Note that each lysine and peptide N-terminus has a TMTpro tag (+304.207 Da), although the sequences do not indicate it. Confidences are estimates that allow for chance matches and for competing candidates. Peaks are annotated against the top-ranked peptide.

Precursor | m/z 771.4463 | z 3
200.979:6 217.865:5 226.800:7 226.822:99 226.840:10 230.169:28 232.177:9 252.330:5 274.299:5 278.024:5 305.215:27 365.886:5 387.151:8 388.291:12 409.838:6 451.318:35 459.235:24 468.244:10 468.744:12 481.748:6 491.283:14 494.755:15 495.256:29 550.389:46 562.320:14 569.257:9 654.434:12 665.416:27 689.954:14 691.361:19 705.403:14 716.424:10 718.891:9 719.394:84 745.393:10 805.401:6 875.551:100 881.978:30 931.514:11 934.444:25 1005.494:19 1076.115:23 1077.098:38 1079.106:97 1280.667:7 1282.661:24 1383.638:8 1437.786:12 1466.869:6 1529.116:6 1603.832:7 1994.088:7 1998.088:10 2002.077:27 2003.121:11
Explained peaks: 451.318 y1 +K; 550.389 y2 +V; 665.416 y3 +D; 875.551 y5 +PI; 654.434 y6 2+ +K; 689.954 y7 2+ +A; 491.283 b2 +GE; 562.320 b3 +A; 691.361 b4 +E; 805.401 b5 +N; 934.444 b6 +E; 1005.494 b7 +A; 1437.786 b8 +K; 719.394 b8 2+; 881.978 b11 2+ +PID; 931.514 b12 2+ +V; 305.215 cleaved tag
Sequence: GEAENEAKPIDVK
ID confidence: 99%
Modifications: only the fixed ones; Precursor mass error: -1.5 ppm; Matched intensity: 44%; Bond coverage: 10 of 12; Order not shown by the fragments: G1-E2, P9-I10

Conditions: Protease used: trypsin. The instrument was Orbitrap Fusion Lumos.